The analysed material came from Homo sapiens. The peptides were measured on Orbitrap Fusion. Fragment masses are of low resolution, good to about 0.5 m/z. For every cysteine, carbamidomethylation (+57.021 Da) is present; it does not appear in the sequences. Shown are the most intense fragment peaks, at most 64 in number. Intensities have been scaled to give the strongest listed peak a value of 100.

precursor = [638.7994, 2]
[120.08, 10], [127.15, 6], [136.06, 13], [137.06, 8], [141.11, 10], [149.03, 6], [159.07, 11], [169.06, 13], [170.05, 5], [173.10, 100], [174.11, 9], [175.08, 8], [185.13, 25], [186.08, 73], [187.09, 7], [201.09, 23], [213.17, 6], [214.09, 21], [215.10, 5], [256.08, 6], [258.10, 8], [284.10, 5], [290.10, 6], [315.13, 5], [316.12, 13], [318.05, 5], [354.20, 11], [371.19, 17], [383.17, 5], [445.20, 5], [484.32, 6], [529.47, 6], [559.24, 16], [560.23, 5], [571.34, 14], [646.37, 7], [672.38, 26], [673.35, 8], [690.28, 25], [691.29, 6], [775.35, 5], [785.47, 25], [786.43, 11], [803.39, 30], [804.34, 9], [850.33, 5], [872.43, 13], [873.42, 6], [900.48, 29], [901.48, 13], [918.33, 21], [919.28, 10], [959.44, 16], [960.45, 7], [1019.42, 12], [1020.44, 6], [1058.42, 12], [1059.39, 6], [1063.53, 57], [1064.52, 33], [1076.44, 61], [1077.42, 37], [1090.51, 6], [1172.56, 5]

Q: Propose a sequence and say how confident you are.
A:
- SLGTDLMNEMR(+10.01) (99%)

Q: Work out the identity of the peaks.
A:
a2	173.10
y1	185.13
b2	201.09
b3	258.10
y2	316.12
y3	445.20
y4	559.24
y4 iso1	560.23
y5	690.28
y5 iso1	691.29
y6	803.39
y6 iso1	804.34
y7	918.33
y7 iso1	919.28
y8	1019.42
y8 iso1	1020.44
y9-H2O	1058.42
y9	1076.44
y9 iso1	1077.42
y10-NH3	1172.56

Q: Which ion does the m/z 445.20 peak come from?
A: The peak at m/z 445.20 is the ion y3, which here means the last 3 residues (EMR), charge 1+.

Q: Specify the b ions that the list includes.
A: b2 and b3.

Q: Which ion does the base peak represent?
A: At m/z 173.10 the ion is a2, which denotes the first 2 residues (SL), charge 1+, minus CO.

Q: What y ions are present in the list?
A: y1, y2, y3, y4, y5, y6, y7, y8 and y9.